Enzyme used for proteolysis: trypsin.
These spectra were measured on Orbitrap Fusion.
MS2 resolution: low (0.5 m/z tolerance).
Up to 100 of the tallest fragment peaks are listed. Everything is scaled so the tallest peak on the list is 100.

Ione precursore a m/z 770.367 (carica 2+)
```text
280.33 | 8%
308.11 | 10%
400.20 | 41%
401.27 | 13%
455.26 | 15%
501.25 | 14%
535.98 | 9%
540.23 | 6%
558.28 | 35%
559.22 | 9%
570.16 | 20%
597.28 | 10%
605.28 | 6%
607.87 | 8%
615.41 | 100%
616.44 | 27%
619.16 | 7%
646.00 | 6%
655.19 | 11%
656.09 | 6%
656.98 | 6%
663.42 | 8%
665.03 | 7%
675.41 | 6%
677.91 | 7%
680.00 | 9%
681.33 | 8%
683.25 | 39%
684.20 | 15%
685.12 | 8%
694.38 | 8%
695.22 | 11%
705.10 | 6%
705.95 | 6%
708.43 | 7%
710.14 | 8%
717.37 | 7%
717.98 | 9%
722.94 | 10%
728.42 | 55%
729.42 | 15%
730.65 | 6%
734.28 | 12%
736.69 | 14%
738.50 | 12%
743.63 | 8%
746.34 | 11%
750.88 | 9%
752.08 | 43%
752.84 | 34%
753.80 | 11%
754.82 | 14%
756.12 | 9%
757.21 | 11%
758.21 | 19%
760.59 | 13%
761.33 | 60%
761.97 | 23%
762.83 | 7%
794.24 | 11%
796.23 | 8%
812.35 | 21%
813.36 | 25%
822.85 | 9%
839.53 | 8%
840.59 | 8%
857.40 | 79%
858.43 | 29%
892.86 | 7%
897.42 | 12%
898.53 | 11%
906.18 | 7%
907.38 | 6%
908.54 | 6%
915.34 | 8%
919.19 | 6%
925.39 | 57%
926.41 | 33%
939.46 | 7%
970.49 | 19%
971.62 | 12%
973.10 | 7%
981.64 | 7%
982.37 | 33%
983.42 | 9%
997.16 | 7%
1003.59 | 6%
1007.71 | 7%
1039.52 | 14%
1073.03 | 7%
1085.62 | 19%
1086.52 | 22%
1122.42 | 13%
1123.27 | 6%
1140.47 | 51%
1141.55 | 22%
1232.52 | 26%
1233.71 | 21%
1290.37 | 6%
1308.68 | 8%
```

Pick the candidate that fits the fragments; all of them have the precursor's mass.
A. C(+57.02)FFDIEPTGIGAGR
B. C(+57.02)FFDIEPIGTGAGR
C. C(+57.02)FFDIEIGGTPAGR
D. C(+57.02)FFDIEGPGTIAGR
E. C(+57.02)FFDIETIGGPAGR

C
The b and y ion matches total 12 for A, 12 for B, 19 for C, 12 for D and 14 for E.

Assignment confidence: 0.99
Peak annotations: y4 (400.20), y5 (501.25), y6 (558.28), y7 (615.41), y8 (728.42), y9 (857.40), y10 (970.49), y11 (1085.62), y12 (1232.52), b2 (308.11), b3 (455.26), b4 (570.16), b5 (683.25), b6 (812.35), b7 (925.39), b8 (982.37), b9 (1039.52), b10 (1140.47), b12 (1308.68), y6-H2O (540.23), y7-H2O (597.28), y13-H2O++ (681.33), b6-H2O (794.24), b10-H2O (1122.42), a5 (655.19), a7 (897.42), parent-H2O++ (761.33), y4 13C (401.27), y6 13C (559.22), y7 13C (616.44), b5 13C (684.20), y8 13C (729.42), y9 13C (858.43), b7 13C (926.41), y10 13C (971.62), b8 13C (983.42), b10-H2O 13C (1123.27), b10 13C (1141.55), y12 13C (1233.71)